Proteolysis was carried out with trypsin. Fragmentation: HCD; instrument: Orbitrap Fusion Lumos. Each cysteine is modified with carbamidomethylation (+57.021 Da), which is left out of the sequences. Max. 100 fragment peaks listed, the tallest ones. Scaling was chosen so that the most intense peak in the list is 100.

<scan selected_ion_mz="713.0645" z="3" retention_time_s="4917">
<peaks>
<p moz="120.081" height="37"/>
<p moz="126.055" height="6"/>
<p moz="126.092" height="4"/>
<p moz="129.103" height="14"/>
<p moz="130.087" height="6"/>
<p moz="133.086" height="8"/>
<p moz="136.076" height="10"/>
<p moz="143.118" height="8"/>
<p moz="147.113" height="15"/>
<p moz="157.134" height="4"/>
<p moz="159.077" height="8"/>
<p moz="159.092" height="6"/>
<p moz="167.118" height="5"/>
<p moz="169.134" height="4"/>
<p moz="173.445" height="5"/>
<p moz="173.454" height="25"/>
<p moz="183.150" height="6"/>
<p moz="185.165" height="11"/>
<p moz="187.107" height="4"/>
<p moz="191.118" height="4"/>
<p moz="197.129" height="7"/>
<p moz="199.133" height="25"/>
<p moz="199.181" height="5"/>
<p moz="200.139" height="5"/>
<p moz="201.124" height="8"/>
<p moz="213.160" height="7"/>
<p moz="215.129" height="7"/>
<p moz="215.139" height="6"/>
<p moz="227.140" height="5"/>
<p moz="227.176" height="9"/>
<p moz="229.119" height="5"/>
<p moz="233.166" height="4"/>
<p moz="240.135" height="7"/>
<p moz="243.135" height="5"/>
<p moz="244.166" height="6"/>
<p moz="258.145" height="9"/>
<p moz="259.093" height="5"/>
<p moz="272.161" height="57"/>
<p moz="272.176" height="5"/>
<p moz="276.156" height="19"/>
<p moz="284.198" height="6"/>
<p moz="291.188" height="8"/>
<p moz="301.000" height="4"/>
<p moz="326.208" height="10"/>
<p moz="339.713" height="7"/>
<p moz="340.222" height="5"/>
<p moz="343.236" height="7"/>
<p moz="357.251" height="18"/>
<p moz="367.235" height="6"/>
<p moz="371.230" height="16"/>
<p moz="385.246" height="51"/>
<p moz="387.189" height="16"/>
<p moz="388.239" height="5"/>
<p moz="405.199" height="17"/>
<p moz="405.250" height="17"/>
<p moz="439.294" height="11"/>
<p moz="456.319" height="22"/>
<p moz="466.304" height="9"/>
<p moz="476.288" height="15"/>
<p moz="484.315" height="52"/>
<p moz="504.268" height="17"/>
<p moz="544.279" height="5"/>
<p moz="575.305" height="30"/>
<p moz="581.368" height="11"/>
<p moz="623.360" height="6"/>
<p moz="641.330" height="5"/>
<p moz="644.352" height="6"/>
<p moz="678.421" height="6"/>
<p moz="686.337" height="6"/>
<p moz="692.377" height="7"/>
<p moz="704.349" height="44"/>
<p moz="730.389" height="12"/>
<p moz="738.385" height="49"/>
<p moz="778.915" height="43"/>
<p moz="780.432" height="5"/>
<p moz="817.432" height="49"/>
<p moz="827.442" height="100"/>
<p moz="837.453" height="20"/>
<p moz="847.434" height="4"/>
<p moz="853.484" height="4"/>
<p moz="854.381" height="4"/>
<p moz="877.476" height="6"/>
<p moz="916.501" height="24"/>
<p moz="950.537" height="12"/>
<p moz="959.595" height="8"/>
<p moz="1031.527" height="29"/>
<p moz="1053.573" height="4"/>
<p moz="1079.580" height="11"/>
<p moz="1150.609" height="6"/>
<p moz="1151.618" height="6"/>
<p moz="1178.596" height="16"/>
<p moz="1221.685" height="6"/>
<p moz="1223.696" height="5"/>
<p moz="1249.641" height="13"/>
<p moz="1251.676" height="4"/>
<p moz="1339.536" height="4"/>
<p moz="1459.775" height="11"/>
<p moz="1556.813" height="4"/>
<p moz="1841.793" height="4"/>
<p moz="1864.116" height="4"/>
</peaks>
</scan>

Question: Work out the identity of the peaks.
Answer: 147.11: y1, 276.16: y2, 405.20: y3, 504.27: y4, 575.31: y5, 704.35: y6, 817.43: y7, 916.50: y8, 1031.53: y9, 1178.60: y10, 1249.64: y11, 1459.78: y13, 730.39: y13²⁺, 1556.81: y14, 778.92: y14²⁺, 827.44: y15²⁺, 159.08: b2, 272.16: b3, 385.25: b4, 484.32: b5, 581.37: b6, 678.42: b7, 959.60: b10, 1221.69: b12, 129.10: y1-H2O, 130.09: y1-NH3, 258.15: y2-H2O, 387.19: y3-H2O, 686.34: y6-H2O, 367.24: b4-H2O, 466.30: b5-H2O, 244.17: a3, 357.25: a4, 456.32: a5, 169.13: int(VP-CO), 185.17: int(LV-CO), 197.13: int(VP), 199.18: int(LL-CO), 201.12: int(VE-CO), 213.16: int(LV), 215.14: int(LE-CO), 227.18: int(LL), 229.12: int(VE), 243.14: int(LE), 259.09: int(EE), 284.20: int(GLL), 405.25: int(PPPL), 476.29: int(PPPLA), 544.28: int(PLAFD), 623.36: int(PPPLAF), 641.33: int(PPLAFD), 120.08: F immonium

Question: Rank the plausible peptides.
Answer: TGLLVPPPLAFDVLEAVEEK
Probability correct: 99%